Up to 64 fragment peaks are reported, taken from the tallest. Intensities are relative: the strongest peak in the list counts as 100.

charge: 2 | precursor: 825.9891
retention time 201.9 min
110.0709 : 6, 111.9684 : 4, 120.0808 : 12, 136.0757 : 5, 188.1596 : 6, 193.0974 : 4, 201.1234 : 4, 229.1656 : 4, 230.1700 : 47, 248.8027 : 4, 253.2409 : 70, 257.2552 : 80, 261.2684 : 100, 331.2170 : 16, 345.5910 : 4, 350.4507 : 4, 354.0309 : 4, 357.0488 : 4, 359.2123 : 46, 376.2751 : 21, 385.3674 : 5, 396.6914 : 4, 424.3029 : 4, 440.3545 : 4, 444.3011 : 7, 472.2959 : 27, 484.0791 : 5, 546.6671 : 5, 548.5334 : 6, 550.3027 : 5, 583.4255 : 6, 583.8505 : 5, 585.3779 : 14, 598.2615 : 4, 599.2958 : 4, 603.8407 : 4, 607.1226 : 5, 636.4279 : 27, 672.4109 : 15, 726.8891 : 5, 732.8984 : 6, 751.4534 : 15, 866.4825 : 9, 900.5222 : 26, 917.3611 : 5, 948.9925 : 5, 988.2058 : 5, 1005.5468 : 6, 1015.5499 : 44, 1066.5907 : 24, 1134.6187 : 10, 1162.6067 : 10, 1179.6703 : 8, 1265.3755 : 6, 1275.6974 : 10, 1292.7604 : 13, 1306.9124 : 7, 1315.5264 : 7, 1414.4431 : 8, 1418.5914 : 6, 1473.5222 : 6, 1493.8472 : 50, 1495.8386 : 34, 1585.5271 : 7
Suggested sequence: [TMT6plex]-EILSLDDFLK[TMT6plex]
Confidence in the match: 0.99
Modified residues: a TMT 6/10/11-plex tag on the N-terminus and a TMT 6/10/11-plex tag on K10
Calculated monoisotopic mass: 1649.9646 Da
Precursor error: -0.6 ppm
Intensity explained: 43%
Protein's organism: Mytilus galloprovincialis
Observed mass: 1649.964 Da
Residues the ladder does not order: none
Labelled peaks: 376.28: y1 | 636.43: y3 | 751.45: y4 | 866.48: y5 | 1066.59: y7 | 1179.67: y8 | 1292.76: y9 | 359.21: b1 | 472.30: b2 | 585.38: b3 | 672.41: b4 | 900.52: b6 | 1015.55: b7 | 1162.61: b8 | 1275.70: b9 | 331.22: a1 | 444.30: a2 | 1134.62: a8 | 120.08: Imm-F | 230.17: whole tag

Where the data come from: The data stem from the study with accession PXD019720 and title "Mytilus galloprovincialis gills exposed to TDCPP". Derived from Mytilus galloprovincialis. Experimental condition: run type: fraction series; material: gills; mixed conditions: control, solvent control (acetone) and TDCPP 10 µg/L at 7 and 28 days; extract: high pH reversed-phase peptide fraction; fraction: fraction 5. Digest: trypsin. The mass spectrometer was LTQ Orbitrap Elite.